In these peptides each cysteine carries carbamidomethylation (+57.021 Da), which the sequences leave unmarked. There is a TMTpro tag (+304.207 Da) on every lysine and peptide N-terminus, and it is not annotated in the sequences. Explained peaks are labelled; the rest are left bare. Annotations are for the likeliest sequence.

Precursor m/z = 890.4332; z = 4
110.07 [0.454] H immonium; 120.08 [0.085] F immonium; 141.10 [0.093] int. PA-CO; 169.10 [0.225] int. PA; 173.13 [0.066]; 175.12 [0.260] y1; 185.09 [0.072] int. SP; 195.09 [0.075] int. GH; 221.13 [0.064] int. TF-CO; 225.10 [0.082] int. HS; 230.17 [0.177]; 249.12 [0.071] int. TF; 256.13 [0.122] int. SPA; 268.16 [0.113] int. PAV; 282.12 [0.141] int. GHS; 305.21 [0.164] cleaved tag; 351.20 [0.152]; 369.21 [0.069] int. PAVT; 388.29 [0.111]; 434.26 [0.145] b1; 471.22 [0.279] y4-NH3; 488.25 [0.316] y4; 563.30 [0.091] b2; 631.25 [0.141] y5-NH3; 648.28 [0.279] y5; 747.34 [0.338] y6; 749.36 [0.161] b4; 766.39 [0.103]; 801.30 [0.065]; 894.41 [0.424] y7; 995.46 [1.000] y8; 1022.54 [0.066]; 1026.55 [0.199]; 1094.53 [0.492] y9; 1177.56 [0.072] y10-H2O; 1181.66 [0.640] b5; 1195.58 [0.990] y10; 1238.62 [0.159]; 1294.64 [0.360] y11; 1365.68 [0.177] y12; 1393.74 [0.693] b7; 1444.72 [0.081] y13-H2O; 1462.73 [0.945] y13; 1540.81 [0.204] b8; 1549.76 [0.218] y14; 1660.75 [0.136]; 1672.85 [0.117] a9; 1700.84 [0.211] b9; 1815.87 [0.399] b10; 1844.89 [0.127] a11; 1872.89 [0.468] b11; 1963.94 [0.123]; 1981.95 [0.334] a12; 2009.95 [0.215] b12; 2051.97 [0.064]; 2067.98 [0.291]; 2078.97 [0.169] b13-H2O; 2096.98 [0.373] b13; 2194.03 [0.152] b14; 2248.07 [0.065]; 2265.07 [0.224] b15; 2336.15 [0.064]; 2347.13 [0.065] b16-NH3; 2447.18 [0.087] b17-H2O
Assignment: EEGEKPDFCN[Deamidated]GHSPAVTVTFVCPSER
Conf.: probable, 95%
Precursor mass error: -0.4 ppm
Explained intensity: 88%
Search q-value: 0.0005
Protein match: Cation-independent mannose-6-phosphate receptor (Igf2r, Q07113)
Location: 262-287
Protein's organism: Mus musculus
Neutral mass: 3557.704 Da
Order taken from the database: G3-E4, P6-D7, P23-E25

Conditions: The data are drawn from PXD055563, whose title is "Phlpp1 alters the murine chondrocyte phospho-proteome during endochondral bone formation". Taxonomy: Mus musculus. Protease: trypsin. Acquisition was done on Orbitrap Fusion Lumos.